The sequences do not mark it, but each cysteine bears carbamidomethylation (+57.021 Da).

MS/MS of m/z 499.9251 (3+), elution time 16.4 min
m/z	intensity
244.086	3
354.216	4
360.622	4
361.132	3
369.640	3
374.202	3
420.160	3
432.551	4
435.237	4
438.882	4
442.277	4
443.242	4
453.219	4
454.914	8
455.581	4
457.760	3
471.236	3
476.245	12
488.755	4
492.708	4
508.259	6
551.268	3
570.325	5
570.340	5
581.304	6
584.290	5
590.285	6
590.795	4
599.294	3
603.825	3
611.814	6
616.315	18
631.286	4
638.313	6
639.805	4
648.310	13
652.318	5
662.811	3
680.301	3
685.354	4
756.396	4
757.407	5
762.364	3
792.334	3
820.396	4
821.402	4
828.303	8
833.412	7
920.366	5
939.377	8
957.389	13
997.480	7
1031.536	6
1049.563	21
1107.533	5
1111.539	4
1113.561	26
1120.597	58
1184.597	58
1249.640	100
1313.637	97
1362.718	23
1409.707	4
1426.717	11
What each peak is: 435.237 [y3 +M[+15.9949]LR], 820.396 [y8], 488.755 [y9^2+ +R], 1113.561 [y10 +H], 1184.597 [y11 +A], 1313.637 [y12 +E], 1426.717 [y13 +L], 476.245 [y13^3+], 442.277 [y4-CH4SO], 570.340 [y6-CH4SO], 756.396 [y8-CH4SO], 1049.563 [y10-CH4SO], 1120.597 [y11-CH4SO], 584.290 [y11-NH3^2+], 1249.640 [y12-CH4SO], 648.310 [y12-H2O^2+], 1362.718 [y13-CH4SO], 1409.707 [y13-NH3], 821.402 [y8 isotope]
Leading candidate: ALEAHRGEGAAM[+15.9949]LR
Confidence: firm
PTMs: oxidation on M12; Mass error: +1.1 ppm; Intensity explained: 67%; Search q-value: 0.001; Source protein: Cbb3-type cytochrome c oxidase subunit (ccoP, A0A0H3C806); Position in protein: 79-92; Species: Caulobacter vibrioides; Neutral mass: 1496.753 Da; Order taken from the database: G7-A11, M12-R14

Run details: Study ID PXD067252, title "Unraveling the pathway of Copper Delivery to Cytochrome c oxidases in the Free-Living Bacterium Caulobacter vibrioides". Origin (species): Caulobacter vibrioides NA1000. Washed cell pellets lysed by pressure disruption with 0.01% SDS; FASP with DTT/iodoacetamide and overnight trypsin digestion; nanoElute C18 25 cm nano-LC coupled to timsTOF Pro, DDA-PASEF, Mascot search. The sample: strain: NA1000; material: whole cells. Protease: trypsin. The instrument used was timsTOF Pro.